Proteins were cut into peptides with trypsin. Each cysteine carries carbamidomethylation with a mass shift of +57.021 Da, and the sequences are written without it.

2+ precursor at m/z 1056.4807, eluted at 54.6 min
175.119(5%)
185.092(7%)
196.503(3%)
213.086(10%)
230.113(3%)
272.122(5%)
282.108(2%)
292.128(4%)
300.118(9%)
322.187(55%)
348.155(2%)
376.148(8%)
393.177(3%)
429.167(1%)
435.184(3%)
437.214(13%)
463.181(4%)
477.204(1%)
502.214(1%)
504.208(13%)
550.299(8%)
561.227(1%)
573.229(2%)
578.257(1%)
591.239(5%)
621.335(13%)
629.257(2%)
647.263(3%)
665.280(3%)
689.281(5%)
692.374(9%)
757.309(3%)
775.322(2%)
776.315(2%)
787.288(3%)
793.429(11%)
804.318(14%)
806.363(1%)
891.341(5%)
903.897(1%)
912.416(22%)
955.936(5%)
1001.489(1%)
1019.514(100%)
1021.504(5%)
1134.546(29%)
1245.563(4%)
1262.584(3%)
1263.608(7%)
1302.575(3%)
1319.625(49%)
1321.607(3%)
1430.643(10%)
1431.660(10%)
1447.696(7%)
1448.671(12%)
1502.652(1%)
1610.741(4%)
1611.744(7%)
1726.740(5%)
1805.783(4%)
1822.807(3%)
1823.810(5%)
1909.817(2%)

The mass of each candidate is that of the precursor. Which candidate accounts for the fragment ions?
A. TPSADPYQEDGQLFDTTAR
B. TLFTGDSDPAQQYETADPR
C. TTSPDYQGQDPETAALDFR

TTSPDYQGQDPETAALDFR, option C. Compare the matched b and y ions: 1 for A, 1 for B and 16 for C.

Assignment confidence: almost certain
Ion assignments:
175.119	y1
185.092	b2-H2O
213.086	internal-PD
272.122	b3-H2O
282.108	internal-SPD-H2O
292.128	internal-YQ
300.118	internal-SPD
322.187	y2
376.148	internal-PDY
437.214	y3
463.181	internal-SPDY
502.214	b5
504.208	internal-PDYQ
550.299	y4
561.227	internal-PDYQG
621.335	y5
647.263	b6-H2O
665.280	b6
692.374	y6
775.322	b7-H2O
776.315	b7-NH3
793.429	y7
1019.514	y9
1134.546	y10
1245.563	y11-NH3
1262.584	y11
1319.625	y12
1430.643	y13-NH3
1447.696	y13
1610.741	y14
1805.783	y16-NH3
1822.807	y16
1823.810	y16 iso1